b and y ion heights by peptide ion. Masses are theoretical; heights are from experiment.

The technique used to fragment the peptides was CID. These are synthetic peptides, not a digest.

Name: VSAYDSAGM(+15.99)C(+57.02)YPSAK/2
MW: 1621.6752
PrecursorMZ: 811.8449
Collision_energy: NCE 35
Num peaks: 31
258.145 13 b(3)
305.182 73 y(3)
402.235 999 y(4)
421.208 67 b(4)
436.686 16 y(7)^2
465.196 33 y(8)^2
536.235 182 b(5)
544.231 47 y(10)^2
565.298 193 y(5)
601.744 24 y(11)^2
623.267 28 b(6)
683.276 291 y(12)^2
694.304 246 b(7)
718.795 347 y(13)^2
725.329 247 y(6)
751.326 111 b(8)
762.311 148 y(14)^2
872.364 189 y(7)
898.361 85 b(9)
929.386 870 y(8)
1000.423 307 y(9)
1058.392 99 b(10)
1087.455 539 y(10)
1202.482 476 y(11)
1221.455 841 b(11)
1318.508 66 b(12)
1365.545 84 y(12)
1405.540 36 b(13)
1436.582 25 y(13)
1476.577 173 b(14)
1523.614 4 y(14)

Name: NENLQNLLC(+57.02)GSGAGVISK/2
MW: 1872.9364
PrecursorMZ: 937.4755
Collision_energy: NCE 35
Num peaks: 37
347.229 274 y(3)
358.136 74 b(3)
388.219 4 y(9)^2
446.297 79 y(4)
468.234 6 y(10)^2
471.220 143 b(4)
503.319 264 y(5)
574.356 113 y(6)
581.318 51 y(12)^2
599.278 83 b(5)
631.377 403 y(7)
638.340 13 y(13)^2
702.369 54 y(14)^2
713.321 97 b(6)
718.409 147 y(8)
758.911 65 y(15)^2
775.431 693 y(9)
815.933 246 y(16)^2
826.405 281 b(7)
880.454 74 y(17)^2
935.461 7 y(10)
939.489 6 b(8)
1048.546 999 y(11)
1099.520 178 b(9)
1156.542 38 b(10)
1161.630 312 y(12)
1243.574 129 b(11)
1275.673 621 y(13)
1300.595 20 b(12)
1371.632 150 b(13)
1403.731 327 y(14)
1428.654 45 b(14)
1516.815 127 y(15)
1527.722 276 b(15)
1630.858 39 y(16)
1640.806 310 b(16)
1727.838 93 b(17)

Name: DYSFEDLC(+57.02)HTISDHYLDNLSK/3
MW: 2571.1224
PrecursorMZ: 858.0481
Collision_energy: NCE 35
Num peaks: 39
279.098 131 b(2)
347.229 39 y(3)
366.130 117 b(3)
461.272 321 y(4)
495.256 288 y(8)^2
513.198 14 b(4)
552.770 34 y(9)^2
576.299 79 y(5)
596.286 139 y(10)^2
634.748 20 b(10)^2
642.241 48 b(5)
689.383 227 y(6)
691.290 46 b(11)^2
703.352 133 y(12)^2
734.806 17 b(12)^2
757.268 53 b(6)
771.881 269 y(13)^2
792.320 20 b(13)^2
851.896 20 y(14)^2
852.446 75 y(7)
860.849 15 b(14)^2
870.352 25 b(7)
908.438 490 y(15)^2
942.381 113 b(15)^2
965.952 950 y(16)^2
989.505 136 y(8)
1104.007 487 y(18)^2
1104.532 999 y(9)
1167.441 29 b(9)
1170.000 212 b(19)^2
1191.564 181 y(10)
1229.055 2 y(20)^2
1268.489 66 b(10)
1304.648 61 y(11)
1381.573 104 b(11)
1405.696 48 y(12)
1468.605 37 b(12)
1542.755 4 y(13)
1583.632 71 b(13)

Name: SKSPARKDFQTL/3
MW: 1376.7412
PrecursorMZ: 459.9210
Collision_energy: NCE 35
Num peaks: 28
132.102 5 y(1)
152.087 1 b(3)^2
216.134 105 b(2)
233.150 58 y(2)
236.132 1 b(5)^2
303.166 22 b(3)
314.182 5 b(6)^2
376.203 1 y(6)^2
378.230 5 b(7)^2
400.219 4 b(4)
435.743 72 b(8)^2
454.253 164 y(7)^2
471.256 1 b(5)
508.277 10 y(4)
509.277 20 b(9)^2
538.298 89 y(9)^2
573.307 346 b(10)^2
581.814 999 y(10)^2
623.831 112 b(11)^2
627.357 2 b(6)
645.862 16 y(11)^2
751.398 2 y(6)
870.479 2 b(8)
907.500 1 y(7)
978.537 1 y(8)
1017.548 1 b(9)
1075.589 1 y(9)
1162.621 1 y(10)

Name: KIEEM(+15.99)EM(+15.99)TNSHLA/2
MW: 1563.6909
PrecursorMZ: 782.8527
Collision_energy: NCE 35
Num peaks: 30
242.186 8 b(2)
340.198 28 y(3)
371.229 31 b(3)
388.678 3 b(6)^2
395.182 3 y(7)^2
427.230 37 y(4)
462.196 3 b(7)^2
500.271 47 b(4)
512.720 2 b(8)^2
533.221 10 y(9)^2
541.273 44 y(5)
597.742 27 y(10)^2
613.257 44 b(10)^2
642.321 88 y(6)
662.263 41 y(11)^2
681.787 724 b(11)^2
718.805 335 y(12)^2
738.329 999 b(12)^2
776.349 3 b(6)
789.356 19 y(7)
918.399 27 y(8)
923.385 27 b(7)
1024.433 32 b(8)
1065.434 90 y(9)
1138.475 53 b(9)
1194.477 40 y(10)
1225.508 81 b(10)
1323.519 68 y(11)
1362.566 14 b(11)
1436.603 57 y(12)

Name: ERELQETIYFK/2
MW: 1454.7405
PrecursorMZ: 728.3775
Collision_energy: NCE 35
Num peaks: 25
286.151 61 b(2)
294.181 319 y(2)
393.193 3 b(6)^2
415.194 46 b(3)
443.717 34 b(7)^2
457.245 524 y(3)
500.259 33 b(8)^2
528.278 69 b(4)
570.329 107 y(4)
581.791 47 b(9)^2
585.806 3 y(9)^2
655.325 56 b(10)^2
656.336 144 b(5)
663.856 891 y(10)^2
671.376 298 y(5)
785.379 294 b(6)
800.419 108 y(6)
886.427 229 b(7)
928.477 67 y(7)
999.511 877 b(8)
1041.562 63 y(8)
1162.574 999 b(9)
1170.604 109 y(9)
1309.642 451 b(10)
1326.705 10 y(10)